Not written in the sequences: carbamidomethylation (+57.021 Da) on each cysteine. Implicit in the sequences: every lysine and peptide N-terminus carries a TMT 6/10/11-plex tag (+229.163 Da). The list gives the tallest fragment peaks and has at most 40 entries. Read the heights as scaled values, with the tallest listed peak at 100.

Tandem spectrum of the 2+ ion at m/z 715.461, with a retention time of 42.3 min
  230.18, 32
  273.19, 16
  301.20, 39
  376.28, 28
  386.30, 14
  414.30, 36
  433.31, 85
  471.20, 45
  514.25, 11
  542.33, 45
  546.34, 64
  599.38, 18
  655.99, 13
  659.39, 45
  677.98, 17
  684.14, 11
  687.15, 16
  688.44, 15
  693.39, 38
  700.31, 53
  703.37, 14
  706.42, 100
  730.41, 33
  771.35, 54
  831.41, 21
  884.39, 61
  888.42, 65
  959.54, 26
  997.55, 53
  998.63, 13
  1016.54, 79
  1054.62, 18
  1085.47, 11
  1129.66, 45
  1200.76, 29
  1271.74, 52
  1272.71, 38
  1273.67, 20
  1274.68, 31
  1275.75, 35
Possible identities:
1. ALGAGTALLGK, probability 99%
Mods: only the fixed ones
Formula: C59[13C]8H118N14[15N]2O17
Cleavages seen: 10 of 10
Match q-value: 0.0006
Organism: Mus musculus
Neutral mass: 1428.907 Da
Order not shown by the fragments: none
Fragment annotation:
376.28	y1
433.31	y2
546.34	y3
659.39	y4
730.41	y5
831.41	y6
888.42	y7
959.54	y8
1016.54	y9
1129.66	y10
301.20	b1
414.30	b2
471.20	b3
542.33	b4
599.38	b5
700.31	b6
771.35	b7
884.39	b8
997.55	b9
1054.62	b10
273.19	a1
386.30	a2
514.25	a4
706.42	prec-H2O++
998.63	b9 iso1

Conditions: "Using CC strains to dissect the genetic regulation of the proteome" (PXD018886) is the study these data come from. The sample comes from Mus musculus. Conditions of this sample: material: liver; strain: Collaborative Cross inbred strains (mixed); mixed: 10 Collaborative Cross mice of both sexes plus pooled reference channel. Digest: trypsin. MS instrument: Orbitrap Fusion Lumos | fragmentation: CID. Fragment tolerance: 0.5 m/z.